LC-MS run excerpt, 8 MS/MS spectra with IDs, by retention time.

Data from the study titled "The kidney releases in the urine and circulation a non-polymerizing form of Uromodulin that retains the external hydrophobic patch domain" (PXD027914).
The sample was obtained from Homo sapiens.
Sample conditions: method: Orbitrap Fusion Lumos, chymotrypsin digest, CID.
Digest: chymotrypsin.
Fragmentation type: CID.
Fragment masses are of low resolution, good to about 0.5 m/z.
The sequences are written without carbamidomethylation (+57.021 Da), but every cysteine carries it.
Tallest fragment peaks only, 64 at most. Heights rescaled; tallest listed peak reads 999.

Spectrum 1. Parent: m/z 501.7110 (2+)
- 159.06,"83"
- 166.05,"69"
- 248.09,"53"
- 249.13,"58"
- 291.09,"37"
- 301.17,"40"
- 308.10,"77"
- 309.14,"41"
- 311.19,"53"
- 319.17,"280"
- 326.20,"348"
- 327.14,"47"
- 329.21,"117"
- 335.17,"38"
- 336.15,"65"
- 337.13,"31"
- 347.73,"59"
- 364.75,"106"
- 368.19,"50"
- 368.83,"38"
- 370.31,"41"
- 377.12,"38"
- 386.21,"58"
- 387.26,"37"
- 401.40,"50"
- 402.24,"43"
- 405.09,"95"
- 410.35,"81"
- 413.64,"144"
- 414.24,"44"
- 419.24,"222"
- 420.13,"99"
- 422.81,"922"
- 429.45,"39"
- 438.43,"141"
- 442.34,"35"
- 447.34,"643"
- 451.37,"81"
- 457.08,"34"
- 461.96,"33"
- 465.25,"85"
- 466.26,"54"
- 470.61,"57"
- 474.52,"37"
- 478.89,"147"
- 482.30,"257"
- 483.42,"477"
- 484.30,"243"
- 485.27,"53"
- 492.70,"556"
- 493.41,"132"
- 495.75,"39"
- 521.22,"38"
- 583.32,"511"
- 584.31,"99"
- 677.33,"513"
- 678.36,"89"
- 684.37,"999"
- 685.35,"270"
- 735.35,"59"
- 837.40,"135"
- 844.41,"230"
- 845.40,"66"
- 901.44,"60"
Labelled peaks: [(166.05, "y1 +F"), (326.20, "y2 +C"), (482.30, "y3 +R"), (583.32, "y4 +T"), (684.37, "y5 +T"), (844.41, "y6 +C"), (422.81, "y6^2"), (901.44, "y7 +G"), (451.37, "y7^2"), (159.06, "b2 +TG"), (319.17, "b3 +C"), (521.22, "b5 +TT"), (677.33, "b6 +R"), (837.40, "b7 +C"), (419.24, "b7^2"), (308.10, "y2-H2O"), (465.25, "y3-NH3"), (301.17, "b3-H2O"), (291.09, "a3"), (492.70, "p-H2O^2"), (584.31, "y4+i"), (678.36, "b6+i"), (685.35, "y5+i"), (845.40, "y6+i")]
Likeliest peptide: TGCTTRCF
Confidence: secure
Formula: C39H63N13O14S2
Matched intensity: 62%
Residues whose order the peaks leave open: none

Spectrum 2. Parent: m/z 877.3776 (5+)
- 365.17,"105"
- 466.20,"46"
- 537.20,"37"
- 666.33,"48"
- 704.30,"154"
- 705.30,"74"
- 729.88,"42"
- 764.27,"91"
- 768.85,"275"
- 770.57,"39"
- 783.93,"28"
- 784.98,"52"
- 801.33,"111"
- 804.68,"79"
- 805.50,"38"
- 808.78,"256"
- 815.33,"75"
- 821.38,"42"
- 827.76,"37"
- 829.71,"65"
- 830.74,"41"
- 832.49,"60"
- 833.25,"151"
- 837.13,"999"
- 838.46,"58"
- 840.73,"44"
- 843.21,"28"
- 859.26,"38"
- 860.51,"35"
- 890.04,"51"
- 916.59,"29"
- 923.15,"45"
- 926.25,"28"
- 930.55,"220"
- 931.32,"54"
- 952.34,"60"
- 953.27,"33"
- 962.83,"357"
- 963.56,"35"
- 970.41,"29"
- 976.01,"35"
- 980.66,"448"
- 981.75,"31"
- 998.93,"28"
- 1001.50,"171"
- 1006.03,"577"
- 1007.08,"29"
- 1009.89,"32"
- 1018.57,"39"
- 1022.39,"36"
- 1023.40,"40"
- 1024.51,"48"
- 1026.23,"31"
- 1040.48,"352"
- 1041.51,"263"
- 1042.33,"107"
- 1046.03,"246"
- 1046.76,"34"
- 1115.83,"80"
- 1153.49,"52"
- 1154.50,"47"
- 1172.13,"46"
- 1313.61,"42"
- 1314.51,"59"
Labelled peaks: [(365.17, "y2 +CW"), (466.20, "y3 +T"), (537.20, "y4 +A"), (666.33, "y5 +E"), (1040.48, "y8 +PNY"), (1153.49, "y9 +L"), (1313.61, "y10 +C"), (704.30, "b6"), (801.33, "b7 +P"), (1023.40, "y8-NH3"), (705.30, "b6+i"), (1041.51, "y8+i"), (1154.50, "y9+i")]
Likeliest peptide: SCVNKDPCHGVTCRPQETCKEQGGQGVCLPNYEATCW
Confidence: probable
Formula: C178H276N56O62S6
Matched intensity: 20%
Residues whose order the peaks leave open: S1-D6, C8-V27, P30-Y32, C36-W37

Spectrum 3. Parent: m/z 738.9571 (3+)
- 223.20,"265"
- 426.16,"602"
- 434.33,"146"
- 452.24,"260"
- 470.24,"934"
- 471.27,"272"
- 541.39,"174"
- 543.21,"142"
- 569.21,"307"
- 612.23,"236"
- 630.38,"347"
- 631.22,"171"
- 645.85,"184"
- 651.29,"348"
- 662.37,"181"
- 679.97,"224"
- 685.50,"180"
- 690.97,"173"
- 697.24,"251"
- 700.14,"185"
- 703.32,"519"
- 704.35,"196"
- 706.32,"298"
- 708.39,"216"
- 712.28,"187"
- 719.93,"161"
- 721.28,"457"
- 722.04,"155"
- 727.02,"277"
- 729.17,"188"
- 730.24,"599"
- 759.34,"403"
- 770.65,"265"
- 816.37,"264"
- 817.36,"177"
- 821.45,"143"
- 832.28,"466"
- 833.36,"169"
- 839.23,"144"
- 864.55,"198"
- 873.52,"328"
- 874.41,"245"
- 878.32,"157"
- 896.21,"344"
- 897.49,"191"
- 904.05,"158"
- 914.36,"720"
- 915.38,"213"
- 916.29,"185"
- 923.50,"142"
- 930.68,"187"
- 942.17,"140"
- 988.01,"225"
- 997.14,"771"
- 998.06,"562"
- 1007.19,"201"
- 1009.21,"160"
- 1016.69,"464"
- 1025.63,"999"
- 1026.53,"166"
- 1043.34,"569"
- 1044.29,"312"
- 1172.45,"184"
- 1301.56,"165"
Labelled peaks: [(223.20, "y2 +GF"), (569.21, "y5 +CDA"), (697.24, "y6 +Q"), (914.36, "y8 +GC"), (1043.34, "y9 +E"), (470.24, "b5"), (630.38, "b6 +C"), (759.34, "b7 +E"), (816.37, "b8 +G"), (1172.45, "b11 +PCV"), (1301.56, "b12 +E"), (651.29, "b12^2"), (679.97, "b13^2 +G"), (904.05, "b16^2 +CQC"), (997.14, "b18^2 +DA"), (1025.63, "b19^2 +G"), (452.24, "b5-H2O"), (612.23, "b6-H2O"), (988.01, "b18-H2O^2"), (1016.69, "b19-H2O^2"), (471.27, "b5+i"), (631.22, "b6+i"), (817.36, "b8+i"), (915.38, "y8+i"), (1044.29, "y9+i")]
Likeliest peptide: TTPAVCEGPCVEGCQCDAGF
Confidence: probable
Formula: C88H135N25O34S4
Matched intensity: 49%
Residues whose order the peaks leave open: T1-V5, P9-V11, D17-A18

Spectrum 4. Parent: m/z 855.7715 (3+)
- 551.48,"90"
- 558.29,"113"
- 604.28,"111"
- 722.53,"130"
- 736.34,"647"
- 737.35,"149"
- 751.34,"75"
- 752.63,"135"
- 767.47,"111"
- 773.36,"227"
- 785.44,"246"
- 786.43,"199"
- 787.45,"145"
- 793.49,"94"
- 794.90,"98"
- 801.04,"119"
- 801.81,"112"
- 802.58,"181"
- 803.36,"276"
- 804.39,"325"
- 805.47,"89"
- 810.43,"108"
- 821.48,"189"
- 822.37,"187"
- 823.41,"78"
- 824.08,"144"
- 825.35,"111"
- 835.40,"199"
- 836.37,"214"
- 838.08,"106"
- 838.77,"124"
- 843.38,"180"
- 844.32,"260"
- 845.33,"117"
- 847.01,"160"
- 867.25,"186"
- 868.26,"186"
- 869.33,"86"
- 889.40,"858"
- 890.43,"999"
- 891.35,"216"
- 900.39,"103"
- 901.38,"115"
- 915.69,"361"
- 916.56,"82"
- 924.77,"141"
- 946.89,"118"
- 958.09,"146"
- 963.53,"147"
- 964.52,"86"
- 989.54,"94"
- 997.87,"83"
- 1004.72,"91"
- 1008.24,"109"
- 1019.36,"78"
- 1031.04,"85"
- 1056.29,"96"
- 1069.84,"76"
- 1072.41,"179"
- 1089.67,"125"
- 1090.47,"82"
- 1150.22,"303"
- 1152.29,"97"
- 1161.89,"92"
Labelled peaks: [(736.34, "y6"), (835.40, "y7 +V"), (963.53, "y8 +Q"), (890.43, "y16^2"), (1004.72, "y18^2 +QT"), (558.29, "b5"), (900.39, "b8 +QTI"), (752.63, "b14^2"), (915.69, "b17^2 +VQV"), (1008.24, "b19^2 +GQ"), (1150.22, "b21^2 +QR"), (737.35, "y6+i"), (964.52, "y8+i")]
Likeliest peptide: IMAIEQTIKSGSDEVQVGQQRTF
Confidence: probable
Formula: C109H181N31O38S
Matched intensity: 31%
Residues whose order the peaks leave open: I1-E5, Q6-T7, K9-E14, G18-Q19, Q20-R21, T22-F23

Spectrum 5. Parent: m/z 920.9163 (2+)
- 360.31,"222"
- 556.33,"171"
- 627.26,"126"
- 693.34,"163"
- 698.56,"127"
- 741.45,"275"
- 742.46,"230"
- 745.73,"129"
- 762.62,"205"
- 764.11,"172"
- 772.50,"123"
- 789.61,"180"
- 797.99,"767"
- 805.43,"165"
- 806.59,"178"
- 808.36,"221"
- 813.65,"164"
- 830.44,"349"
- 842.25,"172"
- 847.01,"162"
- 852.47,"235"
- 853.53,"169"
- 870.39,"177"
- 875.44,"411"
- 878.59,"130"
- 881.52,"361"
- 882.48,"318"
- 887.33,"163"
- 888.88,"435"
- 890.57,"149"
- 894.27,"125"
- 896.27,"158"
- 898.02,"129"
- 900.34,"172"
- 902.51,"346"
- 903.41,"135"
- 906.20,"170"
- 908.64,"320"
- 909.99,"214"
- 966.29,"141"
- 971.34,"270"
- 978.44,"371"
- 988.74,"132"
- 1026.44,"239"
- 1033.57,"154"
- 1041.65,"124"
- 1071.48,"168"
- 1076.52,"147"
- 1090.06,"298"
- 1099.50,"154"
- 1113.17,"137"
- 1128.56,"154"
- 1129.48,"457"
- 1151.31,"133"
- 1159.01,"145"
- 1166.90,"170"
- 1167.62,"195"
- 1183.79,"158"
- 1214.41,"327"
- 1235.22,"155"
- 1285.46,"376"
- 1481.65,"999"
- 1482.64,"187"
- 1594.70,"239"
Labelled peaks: [(693.34, "y5"), (808.36, "y6 +D"), (971.34, "y7 +Y"), (1099.50, "y8 +Q"), (1214.41, "y9 +D"), (1285.46, "y10 +A"), (1481.65, "y12 +PV"), (741.45, "y12^2"), (1594.70, "y13 +L"), (797.99, "y13^2"), (360.31, "b3 +VM[Oxidation]L"), (556.33, "b5 +PV"), (627.26, "b6 +A"), (870.39, "b8 +DQ"), (1033.57, "b9 +Y"), (830.44, "b14^2"), (852.47, "b8-H2O"), (1482.64, "y12+i")]
Likeliest peptide: VM[Oxidation]LPVADQYDCITHY
Confidence: secure
Formula: C81H121N19O26S2
Matched intensity: 37%
Residues whose order the peaks leave open: V1-M2, P4-V5, C11-H14

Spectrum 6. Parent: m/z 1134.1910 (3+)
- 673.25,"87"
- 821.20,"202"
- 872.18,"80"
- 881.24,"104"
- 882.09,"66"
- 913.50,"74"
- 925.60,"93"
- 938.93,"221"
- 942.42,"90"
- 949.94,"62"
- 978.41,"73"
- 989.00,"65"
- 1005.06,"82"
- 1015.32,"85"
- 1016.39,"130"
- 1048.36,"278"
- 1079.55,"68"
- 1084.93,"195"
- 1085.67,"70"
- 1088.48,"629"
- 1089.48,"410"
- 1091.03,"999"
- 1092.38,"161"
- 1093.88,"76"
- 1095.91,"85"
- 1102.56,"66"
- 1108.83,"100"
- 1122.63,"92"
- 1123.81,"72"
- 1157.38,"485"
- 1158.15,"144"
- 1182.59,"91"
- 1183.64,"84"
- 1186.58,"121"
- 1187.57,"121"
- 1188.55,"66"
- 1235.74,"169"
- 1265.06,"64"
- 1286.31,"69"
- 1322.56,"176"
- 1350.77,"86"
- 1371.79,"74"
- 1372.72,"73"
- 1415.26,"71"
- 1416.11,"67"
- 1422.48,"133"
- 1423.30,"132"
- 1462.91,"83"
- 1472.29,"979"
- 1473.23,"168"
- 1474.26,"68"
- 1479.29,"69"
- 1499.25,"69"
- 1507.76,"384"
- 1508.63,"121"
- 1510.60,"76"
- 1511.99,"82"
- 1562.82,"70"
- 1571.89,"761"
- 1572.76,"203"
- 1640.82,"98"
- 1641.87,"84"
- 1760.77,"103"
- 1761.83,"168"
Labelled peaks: [(1371.79, "y12"), (1640.82, "y15 +PGD"), (821.20, "y15^2"), (1108.83, "y21^2"), (1157.38, "y22^2 +P"), (1571.89, "y28^2"), (1048.36, "y28^3"), (1088.48, "b9"), (1760.77, "b16"), (881.24, "b16^2"), (1015.32, "b19^2 +PGD"), (1095.91, "b20^2 +C"), (1322.56, "b24^2"), (1422.48, "b26^2 +SL"), (1462.91, "b27-H2O^2"), (1089.48, "b9+i"), (1372.72, "y12+i"), (1641.87, "y15+i")]
Likeliest peptide: GNSWQEETRPGCGATEPGDCPKLDSLVAQQL
Confidence: probable
Formula: C141H222N42O52S2
Matched intensity: 37%
Residues whose order the peaks leave open: G1-S3, W4-R9, G11-E16, P17-D19, P21-D24, S25-L26, V27-L31

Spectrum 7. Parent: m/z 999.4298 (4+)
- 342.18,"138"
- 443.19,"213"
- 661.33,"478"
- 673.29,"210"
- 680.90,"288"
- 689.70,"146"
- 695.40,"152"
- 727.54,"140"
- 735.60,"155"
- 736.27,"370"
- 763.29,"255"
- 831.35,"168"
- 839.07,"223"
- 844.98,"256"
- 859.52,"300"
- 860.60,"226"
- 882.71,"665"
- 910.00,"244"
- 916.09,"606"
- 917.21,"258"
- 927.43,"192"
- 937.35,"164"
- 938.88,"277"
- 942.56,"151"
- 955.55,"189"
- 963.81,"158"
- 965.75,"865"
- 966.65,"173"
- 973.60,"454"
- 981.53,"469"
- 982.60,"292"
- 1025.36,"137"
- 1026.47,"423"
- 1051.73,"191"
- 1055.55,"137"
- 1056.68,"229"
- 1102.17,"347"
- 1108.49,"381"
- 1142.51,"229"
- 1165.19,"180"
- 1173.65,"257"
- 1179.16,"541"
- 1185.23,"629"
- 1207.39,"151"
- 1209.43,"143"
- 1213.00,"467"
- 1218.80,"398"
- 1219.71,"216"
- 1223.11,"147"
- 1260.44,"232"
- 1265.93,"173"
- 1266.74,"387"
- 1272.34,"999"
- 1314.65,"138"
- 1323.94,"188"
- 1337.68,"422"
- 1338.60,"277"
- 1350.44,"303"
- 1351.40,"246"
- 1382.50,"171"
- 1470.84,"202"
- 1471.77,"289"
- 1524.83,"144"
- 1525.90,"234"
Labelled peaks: [(342.18, "y2 +CY"), (443.19, "y3 +T"), (673.29, "y5 +TE"), (831.35, "y7 +SA"), (1350.44, "y11"), (680.90, "b11^2"), (859.52, "b14^2 +DNQ"), (916.09, "b15^2 +I"), (965.75, "b16^2 +V"), (1051.73, "b18^2 +TA"), (1102.17, "b19^2 +T"), (1209.43, "b21^2 +QS"), (1266.74, "b22^2 +N"), (844.98, "b22^3"), (882.71, "b23^3 +I"), (1108.49, "b29^3"), (1185.23, "b31^3 +TE"), (1218.80, "b32^3 +T"), (1351.40, "y11+i")]
Likeliest peptide: CKKCDPTEVELDNQIVTATQSNICDEDSATETCY
Confidence: probable
Formula: C160H256N44O67S4
Matched intensity: 36%
Residues whose order the peaks leave open: C1-L11, D12-Q14, T17-A18, Q20-S21, C24-D27, S28-A29, T30-E31, C33-Y34

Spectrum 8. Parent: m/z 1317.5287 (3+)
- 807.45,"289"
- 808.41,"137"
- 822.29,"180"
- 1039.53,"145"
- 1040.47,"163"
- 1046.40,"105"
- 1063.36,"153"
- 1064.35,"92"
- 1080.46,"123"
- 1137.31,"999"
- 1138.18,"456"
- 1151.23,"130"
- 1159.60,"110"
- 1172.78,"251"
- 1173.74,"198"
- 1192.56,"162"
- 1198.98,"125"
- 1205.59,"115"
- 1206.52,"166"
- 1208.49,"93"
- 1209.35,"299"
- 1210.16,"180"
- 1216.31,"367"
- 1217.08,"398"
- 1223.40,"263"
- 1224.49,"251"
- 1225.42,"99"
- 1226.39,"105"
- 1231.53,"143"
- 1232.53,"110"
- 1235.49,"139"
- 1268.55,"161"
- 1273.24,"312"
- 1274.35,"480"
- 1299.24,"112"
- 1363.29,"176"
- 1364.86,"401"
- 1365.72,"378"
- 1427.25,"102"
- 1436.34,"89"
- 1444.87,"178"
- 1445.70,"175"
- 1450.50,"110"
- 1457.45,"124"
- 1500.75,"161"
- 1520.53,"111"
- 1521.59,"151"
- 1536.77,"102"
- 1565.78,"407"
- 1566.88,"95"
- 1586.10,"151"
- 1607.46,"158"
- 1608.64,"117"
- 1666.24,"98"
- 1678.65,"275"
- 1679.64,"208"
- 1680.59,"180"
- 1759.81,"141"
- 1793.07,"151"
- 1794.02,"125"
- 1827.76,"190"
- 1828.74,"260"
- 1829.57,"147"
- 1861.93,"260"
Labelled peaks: [(1040.47, "y9"), (1226.39, "y11 +EG"), (807.45, "y14^2 +ACR"), (1137.31, "y20^2"), (1172.78, "y21^2 +A"), (1216.31, "y22^2 +S"), (1364.86, "y25^2 +PSL"), (1444.87, "y26^2 +C"), (822.29, "b7"), (1063.36, "b10 +PGS"), (1223.40, "b11 +C"), (1520.53, "b14 +PSL"), (1607.46, "b15 +S"), (1678.65, "b16 +A"), (1363.29, "b25^2"), (1586.10, "b29^2"), (1208.49, "y11-H2O"), (1064.35, "b10+i"), (1224.49, "b11+i"), (1608.64, "b15+i"), (1679.64, "b16+i")]
Likeliest peptide: ELCGDSCPGSCPSLSAPEGCESACREGCVCDAGFVL
Confidence: probable
Formula: C155H244N46O61S7
Matched intensity: 39%
Residues whose order the peaks leave open: E1-C7, P8-S10, P12-L14, P17-S22, A23-R25, E26-G27, C28-V29, C30-L36